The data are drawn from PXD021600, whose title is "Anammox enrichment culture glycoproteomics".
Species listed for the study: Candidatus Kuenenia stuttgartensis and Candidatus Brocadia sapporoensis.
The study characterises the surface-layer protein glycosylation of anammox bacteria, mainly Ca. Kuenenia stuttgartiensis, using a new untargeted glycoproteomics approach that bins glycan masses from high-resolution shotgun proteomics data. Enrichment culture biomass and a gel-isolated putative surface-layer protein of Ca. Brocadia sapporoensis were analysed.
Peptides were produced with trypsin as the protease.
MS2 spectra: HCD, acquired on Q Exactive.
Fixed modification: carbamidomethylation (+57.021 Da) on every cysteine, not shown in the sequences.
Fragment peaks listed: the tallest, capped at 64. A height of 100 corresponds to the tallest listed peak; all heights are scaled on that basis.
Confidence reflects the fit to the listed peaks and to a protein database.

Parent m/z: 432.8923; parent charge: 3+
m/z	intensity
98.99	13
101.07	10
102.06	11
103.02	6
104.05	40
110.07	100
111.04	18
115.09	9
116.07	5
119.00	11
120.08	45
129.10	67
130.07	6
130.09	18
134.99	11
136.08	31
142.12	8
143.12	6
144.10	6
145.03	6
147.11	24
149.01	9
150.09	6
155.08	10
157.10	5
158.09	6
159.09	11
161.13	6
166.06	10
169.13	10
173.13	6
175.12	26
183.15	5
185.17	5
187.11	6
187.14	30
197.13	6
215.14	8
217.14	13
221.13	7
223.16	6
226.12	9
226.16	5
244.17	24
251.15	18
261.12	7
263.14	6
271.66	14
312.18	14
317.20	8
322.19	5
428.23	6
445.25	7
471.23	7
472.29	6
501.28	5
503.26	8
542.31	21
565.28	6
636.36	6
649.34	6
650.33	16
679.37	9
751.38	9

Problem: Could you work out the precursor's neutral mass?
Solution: M = (m/z − 1.00728) × 3 = 1295.655 Da.

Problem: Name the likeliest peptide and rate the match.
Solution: IHAENDPYLPK
Certainty: 99%

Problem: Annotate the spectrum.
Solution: 102.06 = imm. E, 110.07 = imm. H, 129.10 = y1-H2O, 130.09 = y1-NH3, 136.08 = imm. Y, 147.11 = y1, 223.16 = a2, 226.12 = b4^2, 226.16 = y2-H2O, 244.17 = y2, 251.15 = b2, 322.19 = b3, 565.28 = b5

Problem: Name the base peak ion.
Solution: What appears at m/z 110.07 is imm. H, namely the immonium ion of histidine.

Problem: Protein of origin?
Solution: Putative T-cell receptor interacting molecule (TRIM) (trim, Q1PXH7, Kuenenia stuttgartiensis), residues 15 to 25.

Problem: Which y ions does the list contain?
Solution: y1 and y2.